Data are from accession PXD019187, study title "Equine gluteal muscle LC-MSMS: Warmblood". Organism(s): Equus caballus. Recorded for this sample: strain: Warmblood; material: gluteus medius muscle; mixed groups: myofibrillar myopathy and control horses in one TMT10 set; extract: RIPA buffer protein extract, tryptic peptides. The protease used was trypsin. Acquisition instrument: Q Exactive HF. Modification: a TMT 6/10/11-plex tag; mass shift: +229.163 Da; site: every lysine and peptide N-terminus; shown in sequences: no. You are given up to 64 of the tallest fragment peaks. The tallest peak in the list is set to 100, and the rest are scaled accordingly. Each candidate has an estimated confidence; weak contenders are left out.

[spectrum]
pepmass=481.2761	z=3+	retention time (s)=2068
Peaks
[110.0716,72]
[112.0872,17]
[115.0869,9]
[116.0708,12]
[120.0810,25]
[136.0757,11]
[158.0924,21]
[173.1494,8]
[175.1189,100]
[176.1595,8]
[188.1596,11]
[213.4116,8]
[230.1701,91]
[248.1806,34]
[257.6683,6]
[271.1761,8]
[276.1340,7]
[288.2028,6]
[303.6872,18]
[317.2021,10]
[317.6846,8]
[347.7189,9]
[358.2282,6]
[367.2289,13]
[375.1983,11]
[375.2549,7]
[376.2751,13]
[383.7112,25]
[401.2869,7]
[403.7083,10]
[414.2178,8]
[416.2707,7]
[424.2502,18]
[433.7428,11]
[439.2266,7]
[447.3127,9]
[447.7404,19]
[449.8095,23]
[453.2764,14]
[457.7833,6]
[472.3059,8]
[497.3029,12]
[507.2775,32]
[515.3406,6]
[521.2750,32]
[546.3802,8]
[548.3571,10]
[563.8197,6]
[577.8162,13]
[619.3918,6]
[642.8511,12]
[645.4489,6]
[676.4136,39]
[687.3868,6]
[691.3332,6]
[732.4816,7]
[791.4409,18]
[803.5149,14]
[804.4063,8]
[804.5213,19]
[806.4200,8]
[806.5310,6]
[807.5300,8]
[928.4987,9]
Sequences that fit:
1. QRHDGAFLIR | 99%
Monoisotopic mass: 1440.8153 Da; Share of listed intensity explained: 58%; Bond coverage: 9 of 9; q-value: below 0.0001
Identified fragments:
- imm. H, 110.0716
- imm. R-NH3, 112.0872
- imm. F, 120.0810
- y1-NH3, 158.0924
- y1, 175.1189
- cleaved tag, 230.1701
- b2 2+, 257.6683
- y2-NH3, 271.1761
- int GAF, 276.1340
- y2, 288.2028
- b3-NH3 2+, 317.6846
- b1, 358.2282
- b4-NH3 2+, 375.1983
- b4 2+, 383.7112
- y3, 401.2869
- b5-NH3 2+, 403.7083
- b6-NH3 2+, 439.2266
- b6 2+, 447.7404
- b2-NH3, 497.3029
- b7 2+, 521.2750
- y4, 548.3571
- b8 2+, 577.8162
- y5, 619.3918
- y6, 676.4136
- y7, 791.4409
- y8, 928.4987